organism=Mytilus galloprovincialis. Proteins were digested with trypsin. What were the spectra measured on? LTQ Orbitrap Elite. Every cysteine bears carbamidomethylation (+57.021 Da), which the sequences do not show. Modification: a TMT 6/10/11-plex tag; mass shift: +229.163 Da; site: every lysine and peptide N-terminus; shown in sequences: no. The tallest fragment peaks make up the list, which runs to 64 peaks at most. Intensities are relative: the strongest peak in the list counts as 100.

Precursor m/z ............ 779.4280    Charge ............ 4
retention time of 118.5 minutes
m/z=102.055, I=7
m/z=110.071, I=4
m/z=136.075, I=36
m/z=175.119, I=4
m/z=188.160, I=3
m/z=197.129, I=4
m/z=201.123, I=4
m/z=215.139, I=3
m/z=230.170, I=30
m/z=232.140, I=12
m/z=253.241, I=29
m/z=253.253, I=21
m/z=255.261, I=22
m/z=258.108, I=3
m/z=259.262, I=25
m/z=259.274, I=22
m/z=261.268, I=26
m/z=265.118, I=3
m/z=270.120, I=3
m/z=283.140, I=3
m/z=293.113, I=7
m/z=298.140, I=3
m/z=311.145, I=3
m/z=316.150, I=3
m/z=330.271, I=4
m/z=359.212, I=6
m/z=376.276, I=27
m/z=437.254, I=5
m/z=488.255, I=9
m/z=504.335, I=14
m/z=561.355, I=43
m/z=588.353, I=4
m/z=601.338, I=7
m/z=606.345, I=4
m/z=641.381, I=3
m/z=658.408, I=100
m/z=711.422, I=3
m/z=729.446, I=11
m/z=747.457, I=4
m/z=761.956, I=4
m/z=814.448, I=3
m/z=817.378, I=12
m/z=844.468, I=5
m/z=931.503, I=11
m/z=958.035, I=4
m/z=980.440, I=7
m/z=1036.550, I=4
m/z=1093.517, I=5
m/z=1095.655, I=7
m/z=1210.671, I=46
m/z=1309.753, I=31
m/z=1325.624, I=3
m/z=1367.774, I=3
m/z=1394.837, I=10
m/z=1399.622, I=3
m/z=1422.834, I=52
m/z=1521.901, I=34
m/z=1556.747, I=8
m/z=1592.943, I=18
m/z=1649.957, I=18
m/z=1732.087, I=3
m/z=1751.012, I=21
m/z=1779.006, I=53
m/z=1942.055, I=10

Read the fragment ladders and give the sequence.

The neutral mass calculated from the precursor m/z 779.4280 and charge 4+ is 3113.683 Da.

Beginning at water plus a proton (19.018), read the y ions from the C-terminus:
y1 376.276: +357.258 = K(+229.16)
y2 504.335: +128.059 = Q
y3 561.355: +57.020 = G
y4 658.408: +97.053 = P
y5 729.446: +71.038 = A
y6 844.468: +115.022 = D
y7 931.503: +87.035 = S
Spacing between the final y ion and MH+: 2183.19 = an open gap

b ladder from the N-terminus, baseline proton = 1.007:
b1 359.212: +358.205 = E with the terminal +229.16
b2 488.255: +129.043 = E
b3 601.338: +113.083 = L/I
b5 1095.655: +494.317 = possibly H + K(+229.16) (order not shown)
b6 1210.671: +115.016 = D
b7 1309.753: +99.082 = V
b8 1422.834: +113.081 = L/I
b9 1521.901: +99.067 = V
b10 1592.943: +71.042 = A
b11 1649.957: +57.014 = G
b12 1779.006: +129.049 = E
b13 1942.055: +163.049 = Y

Between the cleavages of b 1942.055 and y 931.503, by the precursor mass: 242.14 = possibly E + L/I (order not shown)

Sequence with mass gaps: EEL[494.317]DVLVAGEY[242.14]SDAPGQK. L = Leu or Ile.

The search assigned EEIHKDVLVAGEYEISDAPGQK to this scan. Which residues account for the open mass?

- HK[TMT6plex]: calculated 494.317, observed 494.317
- EI: calculated 242.127, observed 242.14
Calculated mass 3113.685 Da; observed 3113.683 Da.

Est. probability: 99%
What each peak is:
102.055 → imm E
110.071 → imm H
136.075 → imm Y
201.123 → internal IS
230.170 → tag ion
258.108 → internal AGE
265.118 → internal EY-CO
283.140 → internal PGQ
293.113 → internal EY
298.140 → internal ISD-H2O
316.150 → internal ISD
359.212 → b1
376.276 → y1
437.254 → b7+++
488.255 → b2
504.335 → y2
561.355 → y3
601.338 → b3
641.381 → y4-NH3
658.408 → y4
729.446 → y5
844.468 → y6
931.503 → y7
1095.655 → b5
1210.671 → b6
1309.753 → b7
1394.837 → a8
1422.834 → b8
1521.901 → b9
1592.943 → b10
1649.957 → b11
1751.012 → a12
1779.006 → b12
1942.055 → b13